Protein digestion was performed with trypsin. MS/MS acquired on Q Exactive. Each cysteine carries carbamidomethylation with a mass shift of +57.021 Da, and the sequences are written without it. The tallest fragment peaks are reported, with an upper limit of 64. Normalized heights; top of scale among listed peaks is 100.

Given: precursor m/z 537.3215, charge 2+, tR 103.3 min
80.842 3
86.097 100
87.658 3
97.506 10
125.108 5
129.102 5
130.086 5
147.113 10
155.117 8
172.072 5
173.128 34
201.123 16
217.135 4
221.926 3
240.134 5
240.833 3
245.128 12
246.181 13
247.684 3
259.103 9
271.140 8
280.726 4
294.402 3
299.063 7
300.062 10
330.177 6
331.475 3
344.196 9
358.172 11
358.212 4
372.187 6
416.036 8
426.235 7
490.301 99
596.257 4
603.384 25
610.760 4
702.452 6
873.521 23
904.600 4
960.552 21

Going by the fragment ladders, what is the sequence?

The uncharged mass of the precursor at m/z 537.3215 (2+) is 1072.628 Da.

The y series is read from the C-terminus and starts from water plus a proton (19.018):
y1 147.113: +128.095 = K
y2 246.181: +99.068 = V
y4 490.301: +244.120 = maybe F + P, or L/I + M; order not shown
y5 603.384: +113.083 = L/I
y6 702.452: +99.068 = V
y8 873.521: +171.069 = maybe G + N; order not shown
y9 960.552: +87.031 = S
What remains between the final y ion and the whole peptide (MH+)? 113.08 = L/I

b ladder, starting at 1.007 for a proton, read from the N-terminus:
b2 201.123: +200.116 = maybe L/I + S, or T + V; order not shown
b4 372.187: +171.064 = maybe G + N; order not shown

Together the steps give LS[gap 171.064]VL[gap 244.120]VK, with each open stretch written as its mass. Any L could be I.

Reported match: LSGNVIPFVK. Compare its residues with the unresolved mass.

- GN: calculated 171.064, observed 171.064
- PF: calculated 244.121, observed 244.120
Peptide mass: 1072.628 Da (calculated).

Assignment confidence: 0.99
Annotation:
86.097  L/I immonium
129.102  y1-H2O
130.086  y1-NH3
147.113  y1
172.072  internal GN
173.128  a2
201.123  b2
217.135  internal PF-CO
240.134  b3-H2O
245.128  internal PF
246.181  y2
259.103  internal SGN
271.140  internal GNV
344.196  internal PFV
358.172  internal SGNV
358.212  internal IPF
372.187  b4
490.301  y4
603.384  y5
702.452  y6
873.521  y8
960.552  y9